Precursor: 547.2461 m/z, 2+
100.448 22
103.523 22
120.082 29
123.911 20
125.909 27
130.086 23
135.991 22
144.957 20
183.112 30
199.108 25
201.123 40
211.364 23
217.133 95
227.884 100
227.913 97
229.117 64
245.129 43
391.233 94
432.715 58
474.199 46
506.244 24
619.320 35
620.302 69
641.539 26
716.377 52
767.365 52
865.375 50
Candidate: LDC[Methylthio]PLAMER
Match probability: 0.99
PTMs: methylthio (MMTS) blocking on C3
Theoretical neutral mass: 1092.4766 Da
Precursor mass error: +0.9 ppm
Matched intensity: 22%
Observed mass: 1092.478 Da
Fragment ions: 201.12 a2, 229.12 b2, 506.24 y4, 619.32 y5, 716.38 y6, 865.38 y7

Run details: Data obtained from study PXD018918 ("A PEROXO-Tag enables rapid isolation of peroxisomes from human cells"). Species sampled: Homo sapiens. Sample details: strain: HEK293T; material: whole-cell lysate; extract: none (whole-cell digest); pool: Control-PEROXO and HA-PEROXO cells combined, high pH fractionated. The protease used was trypsin. Instrument: Q Exactive HF-X.